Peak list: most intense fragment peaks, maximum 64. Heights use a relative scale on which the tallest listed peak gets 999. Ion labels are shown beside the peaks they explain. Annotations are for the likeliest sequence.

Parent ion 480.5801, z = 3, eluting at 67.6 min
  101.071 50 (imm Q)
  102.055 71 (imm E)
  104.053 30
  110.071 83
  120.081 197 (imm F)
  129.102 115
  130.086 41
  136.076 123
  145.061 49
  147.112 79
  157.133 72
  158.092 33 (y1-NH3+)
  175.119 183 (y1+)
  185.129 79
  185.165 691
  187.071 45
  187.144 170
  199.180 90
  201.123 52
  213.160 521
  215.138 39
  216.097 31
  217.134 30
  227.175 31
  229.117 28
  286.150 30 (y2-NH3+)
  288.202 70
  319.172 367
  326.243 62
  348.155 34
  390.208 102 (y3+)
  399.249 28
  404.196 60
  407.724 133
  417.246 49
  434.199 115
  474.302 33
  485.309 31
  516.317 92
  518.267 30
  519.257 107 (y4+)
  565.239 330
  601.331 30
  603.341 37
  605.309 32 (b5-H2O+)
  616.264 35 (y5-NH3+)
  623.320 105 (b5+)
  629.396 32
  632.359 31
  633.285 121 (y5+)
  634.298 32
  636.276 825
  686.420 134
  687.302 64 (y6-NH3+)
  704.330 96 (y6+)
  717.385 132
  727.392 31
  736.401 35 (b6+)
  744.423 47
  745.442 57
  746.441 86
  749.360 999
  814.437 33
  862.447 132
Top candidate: KFAEFLANESQR, probability 90%
Intensity explained: 16%
Cleavages seen: 6 of 11
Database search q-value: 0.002
Stretches of unproven order: K1-F5, S10-Q11

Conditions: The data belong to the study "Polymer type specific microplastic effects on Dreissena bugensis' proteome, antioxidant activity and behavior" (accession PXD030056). Derived from Dreissena rostriformis bugensis. Digested with trypsin. The mass spectrometer used for acquisition was Q Exactive HF-X.